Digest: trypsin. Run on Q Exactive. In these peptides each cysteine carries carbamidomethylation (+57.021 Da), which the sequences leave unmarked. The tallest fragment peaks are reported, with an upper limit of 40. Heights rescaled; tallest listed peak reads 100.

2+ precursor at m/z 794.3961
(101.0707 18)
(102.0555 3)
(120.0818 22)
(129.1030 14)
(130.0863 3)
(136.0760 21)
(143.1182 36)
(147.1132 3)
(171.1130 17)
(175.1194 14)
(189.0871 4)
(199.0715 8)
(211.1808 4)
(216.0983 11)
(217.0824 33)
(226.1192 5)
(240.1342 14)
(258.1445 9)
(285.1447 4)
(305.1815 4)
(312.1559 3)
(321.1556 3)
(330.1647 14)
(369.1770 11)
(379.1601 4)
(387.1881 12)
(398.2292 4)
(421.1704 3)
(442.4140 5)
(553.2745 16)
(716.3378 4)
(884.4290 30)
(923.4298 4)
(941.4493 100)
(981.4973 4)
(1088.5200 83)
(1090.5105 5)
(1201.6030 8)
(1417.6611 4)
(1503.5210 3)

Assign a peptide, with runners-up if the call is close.
GISELFGPAYGSAYR - firm

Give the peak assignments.
* 102.0555 = imm E
* 120.0818 = imm F
* 136.0760 = imm Y
* 143.1182 = a2+
* 171.1130 = b2+
* 175.1194 = y1+
* 189.0871 = internal SE-CO
* 199.0715 = internal SE-H2O
* 216.0983 = internal GSA
* 217.0824 = internal SE
* 226.1192 = internal GPA
* 240.1342 = b3-H2O+
* 258.1445 = b3+
* 312.1559 = internal ISE-H2O
* 321.1556 = y2-NH3+
* 330.1647 = internal ISE
* 369.1770 = b4-H2O+
* 379.1601 = internal AYGS
* 387.1881 = b4+
* 553.2745 = y5+
* 716.3378 = y6+
* 884.4290 = y8+
* 941.4493 = y9+
* 1088.5200 = y10+
* 1201.6030 = y11+

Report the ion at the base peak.
The ion y9+ gives the peak at m/z 941.4493; it corresponds to the last 9 residues (GPAYGSAYR), charge 1+.

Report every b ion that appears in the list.
b2, b3 and b4.

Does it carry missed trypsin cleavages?
The peptide contains none.